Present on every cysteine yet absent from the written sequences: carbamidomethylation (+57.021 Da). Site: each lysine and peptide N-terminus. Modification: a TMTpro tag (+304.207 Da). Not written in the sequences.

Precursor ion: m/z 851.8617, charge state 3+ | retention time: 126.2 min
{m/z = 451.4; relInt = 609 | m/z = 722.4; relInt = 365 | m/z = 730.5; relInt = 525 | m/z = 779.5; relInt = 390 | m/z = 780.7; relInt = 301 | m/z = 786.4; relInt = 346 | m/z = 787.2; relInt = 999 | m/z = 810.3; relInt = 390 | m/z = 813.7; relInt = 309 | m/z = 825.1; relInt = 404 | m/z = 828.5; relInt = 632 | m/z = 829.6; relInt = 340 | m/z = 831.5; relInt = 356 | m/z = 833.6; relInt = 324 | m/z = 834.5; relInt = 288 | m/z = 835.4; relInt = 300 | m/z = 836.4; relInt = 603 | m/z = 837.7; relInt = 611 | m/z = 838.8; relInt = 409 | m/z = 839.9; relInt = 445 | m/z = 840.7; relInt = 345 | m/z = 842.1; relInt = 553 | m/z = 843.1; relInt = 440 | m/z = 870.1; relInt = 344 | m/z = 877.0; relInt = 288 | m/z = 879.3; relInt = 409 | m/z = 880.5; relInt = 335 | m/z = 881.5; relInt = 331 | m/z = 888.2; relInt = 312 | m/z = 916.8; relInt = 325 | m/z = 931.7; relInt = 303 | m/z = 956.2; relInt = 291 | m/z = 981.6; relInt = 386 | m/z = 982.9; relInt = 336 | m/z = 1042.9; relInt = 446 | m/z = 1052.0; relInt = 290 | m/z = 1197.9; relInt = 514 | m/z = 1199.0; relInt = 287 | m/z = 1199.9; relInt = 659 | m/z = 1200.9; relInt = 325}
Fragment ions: 451.4 is y1 | 722.4 is y4 | 779.5 is y5 | 981.6 is y7 | 730.5 is b8^2+ | 787.2 is b9^2+ | 837.7 is b10^2+ | 888.2 is b11^2+ | 916.8 is b12^2+ | 1052.0 is b15^2+
Top hit: DIKPGNLLLTTGGTLK
Probability correct: 0.90
PTMs: only the fixed ones
Monoisotopic mass: 2552.5723 Da
Matched intensity: 29%
Backbone bonds with an ion: 6 of 15
Observed mass: 2552.563 Da
Residues whose order the peaks leave open: D1-L8, G13-L15

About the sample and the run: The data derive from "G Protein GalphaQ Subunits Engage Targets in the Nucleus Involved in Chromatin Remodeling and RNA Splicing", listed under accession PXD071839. Sample origin: Homo sapiens. Recorded for this sample: strain: HEK293A; material: cells; extract: streptavidin pulldown of biotinylated proteins; multiplexed conditions: Galphaq(Q209L)-TurboID, Galphaq(wild type)-TurboID, TurboID-CaaX control. The digesting enzyme was trypsin. Acquisition: CID on Orbitrap Fusion. MS2 resolution: low (0.5 m/z tolerance).